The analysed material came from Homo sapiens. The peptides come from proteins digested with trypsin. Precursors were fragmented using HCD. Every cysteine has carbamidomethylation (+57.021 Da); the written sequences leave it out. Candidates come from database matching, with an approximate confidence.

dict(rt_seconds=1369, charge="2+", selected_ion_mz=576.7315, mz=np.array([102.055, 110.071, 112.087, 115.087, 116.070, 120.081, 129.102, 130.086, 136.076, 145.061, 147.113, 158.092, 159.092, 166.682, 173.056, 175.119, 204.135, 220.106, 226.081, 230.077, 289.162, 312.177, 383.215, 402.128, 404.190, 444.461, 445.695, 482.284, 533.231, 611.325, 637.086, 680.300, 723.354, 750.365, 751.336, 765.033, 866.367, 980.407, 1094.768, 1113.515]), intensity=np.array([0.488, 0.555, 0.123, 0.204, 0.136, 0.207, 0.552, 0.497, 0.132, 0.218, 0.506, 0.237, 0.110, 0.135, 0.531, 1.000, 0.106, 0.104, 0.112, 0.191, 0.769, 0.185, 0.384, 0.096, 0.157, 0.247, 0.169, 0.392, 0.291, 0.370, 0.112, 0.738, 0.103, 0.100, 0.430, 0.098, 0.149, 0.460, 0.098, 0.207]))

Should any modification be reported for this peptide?
Yes. What should be reported: carbamylation on the N-terminus.

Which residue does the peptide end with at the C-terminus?
That is arginine (R).

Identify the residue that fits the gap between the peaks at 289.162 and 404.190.
It works out to 115.028, which fits aspartate (D) (residue mass 115.027).

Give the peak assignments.
175.119 y1 +R
289.162 y3 +GG
404.190 y4 +D
533.231 y5 +E
680.300 y6 +F
751.336 y7 +A
866.367 y8 +D
980.407 y9 +N
173.056 b1 +(carb)-E
402.128 b3 +ND
158.092 y1-NH3
145.061 a1
230.077 internal-ND
102.055 imm. E
112.087 imm. R-NH3
120.081 imm. F

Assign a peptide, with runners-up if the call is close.
1. (carb)-ENDAFEDGGR - secure, 99%

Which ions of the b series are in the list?
b1 and b3.

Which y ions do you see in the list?
y1, y3, y4, y5, y6, y7, y8 and y9.

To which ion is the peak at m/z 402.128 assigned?
Peak at m/z 402.128, assigned b3: the first 3 residues (END), charge 1+.

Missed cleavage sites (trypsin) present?
None.